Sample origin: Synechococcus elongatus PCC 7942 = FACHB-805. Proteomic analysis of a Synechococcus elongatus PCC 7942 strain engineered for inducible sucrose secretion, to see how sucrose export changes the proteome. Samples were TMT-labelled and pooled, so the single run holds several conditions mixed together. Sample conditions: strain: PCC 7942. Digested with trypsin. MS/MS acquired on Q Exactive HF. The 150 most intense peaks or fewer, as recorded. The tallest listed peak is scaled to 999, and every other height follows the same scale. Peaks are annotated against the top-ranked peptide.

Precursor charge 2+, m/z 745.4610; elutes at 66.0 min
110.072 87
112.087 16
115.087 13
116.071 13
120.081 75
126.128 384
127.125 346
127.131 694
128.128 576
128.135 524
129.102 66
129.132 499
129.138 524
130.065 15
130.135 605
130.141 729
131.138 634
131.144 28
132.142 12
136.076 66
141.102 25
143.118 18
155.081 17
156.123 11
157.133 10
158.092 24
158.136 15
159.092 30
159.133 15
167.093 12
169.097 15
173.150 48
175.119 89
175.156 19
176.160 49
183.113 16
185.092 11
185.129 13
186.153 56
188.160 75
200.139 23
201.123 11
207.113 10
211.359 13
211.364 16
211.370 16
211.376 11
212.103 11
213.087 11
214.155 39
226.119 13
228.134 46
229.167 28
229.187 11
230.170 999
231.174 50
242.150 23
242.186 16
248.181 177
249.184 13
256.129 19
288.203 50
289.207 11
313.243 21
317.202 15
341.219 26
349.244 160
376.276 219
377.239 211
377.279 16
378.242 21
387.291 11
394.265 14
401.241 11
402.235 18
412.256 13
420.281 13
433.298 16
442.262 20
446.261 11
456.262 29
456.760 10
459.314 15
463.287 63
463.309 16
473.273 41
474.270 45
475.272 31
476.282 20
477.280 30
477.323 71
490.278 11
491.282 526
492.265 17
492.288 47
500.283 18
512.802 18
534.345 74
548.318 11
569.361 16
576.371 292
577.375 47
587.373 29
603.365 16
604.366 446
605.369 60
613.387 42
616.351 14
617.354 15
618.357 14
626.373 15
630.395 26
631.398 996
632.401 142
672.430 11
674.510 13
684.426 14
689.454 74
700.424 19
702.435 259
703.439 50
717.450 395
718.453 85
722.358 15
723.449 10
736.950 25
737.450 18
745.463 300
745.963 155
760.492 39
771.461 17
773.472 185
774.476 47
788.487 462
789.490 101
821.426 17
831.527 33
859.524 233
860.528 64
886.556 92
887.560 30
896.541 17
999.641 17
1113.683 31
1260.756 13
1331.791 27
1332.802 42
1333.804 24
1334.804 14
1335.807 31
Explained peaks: y1+ at 376.276; y2+ at 477.323; y3+ at 534.345; y4+ at 631.398; y5+ at 702.435; y6+ at 773.472; y7+ at 886.556; y8+ at 999.641; y9+ at 1113.683; b1+ at 377.239; b2+ at 491.282; b3+ at 604.366; b4+ at 717.450; b5+ at 788.487; b6+ at 859.524; y2-H2O+ at 459.314; y4-H2O+ at 613.387; y5-H2O+ at 684.426; b2-H2O+ at 473.273; b4-NH3+ at 700.424; b5-NH3+ at 771.461; a1+ at 349.244; a2+ at 463.287; a3+ at 576.371; a4+ at 689.454; a5+ at 760.492; a6+ at 831.527; precursor-NH3++ at 736.950; precursor++ at 745.463; int. AP-CO at 141.102; int. PG at 155.081; int. LA-CO at 157.133; int. AP at 169.097; int. LA at 185.129; int. NL-CO at 200.139; int. APG at 226.119; int. NL at 228.134; int. PGT at 256.129; int. NLL at 341.219; int. NLLA at 412.256; imm. F at 120.081; tag ion at 230.170; reporter ion at 126.128; reporter ion at 127.125; reporter ion at 127.131; reporter ion at 128.128; reporter ion at 128.135; reporter ion at 129.132; reporter ion at 129.138; reporter ion at 130.135; reporter ion at 130.141; reporter ion at 131.138; reporter ion at 131.144; reporter ion M+1 at 132.142; tag ion M+1 at 231.174; y1+ M+1 at 377.279; b1+ M+1 at 378.242; b2+ M+1 at 492.288; a3+ M+1 at 577.375; b3+ M+1 at 605.369; y4+ M+1 at 632.401; y5+ M+1 at 703.439; b4+ M+1 at 718.453; precursor-NH3++ M+1 at 737.450; precursor++ M+1 at 745.963; y6+ M+1 at 774.476; b5+ M+1 at 789.490; b6+ M+1 at 860.528; y7+ M+1 at 887.560
Best hit: (tmt)-FNLLAAPGTK(tmt)
Estimated confidence: 99%
Next best: none close
Molecular formula: C64[13C]8H118N14[15N]2O17 | Mass error: +0.3 ppm | Share of listed intensity explained: 87% | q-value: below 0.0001 | Precursor neutral mass: 1488.907 Da | Residues the ladder does not order: none